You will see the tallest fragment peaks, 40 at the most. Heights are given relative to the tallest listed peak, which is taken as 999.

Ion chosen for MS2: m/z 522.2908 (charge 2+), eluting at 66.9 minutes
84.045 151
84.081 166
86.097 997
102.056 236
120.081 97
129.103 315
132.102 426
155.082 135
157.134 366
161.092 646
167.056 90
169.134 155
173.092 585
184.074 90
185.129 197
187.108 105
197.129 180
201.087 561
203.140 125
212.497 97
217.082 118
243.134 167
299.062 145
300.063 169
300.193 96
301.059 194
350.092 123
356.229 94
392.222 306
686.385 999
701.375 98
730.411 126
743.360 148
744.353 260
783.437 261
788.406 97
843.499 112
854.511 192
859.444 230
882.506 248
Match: EALLREAEL - moderate
Precursor neutral mass: 1042.567 Da
Explained peaks: {"84.045": "E-H2O immonium", "86.097": "L/I immonium", "102.056": "a1", "132.102": "y1", "173.092": "a2", "201.087": "b2", "243.134": "y2-H2O", "392.222": "b7++", "730.411": "y6", "783.437": "b7", "843.499": "y7"}

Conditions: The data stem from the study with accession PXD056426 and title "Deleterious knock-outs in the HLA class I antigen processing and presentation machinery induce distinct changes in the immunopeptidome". The sample was sourced from Homo sapiens. Recorded for this sample: strain: HAP1; material: cultured cells; extract: HLA class I immunopeptides (W6/32 immunoprecipitation). Data were acquired on peptides that had not been treated with a protease. Measured on Q Exactive HF (HCD).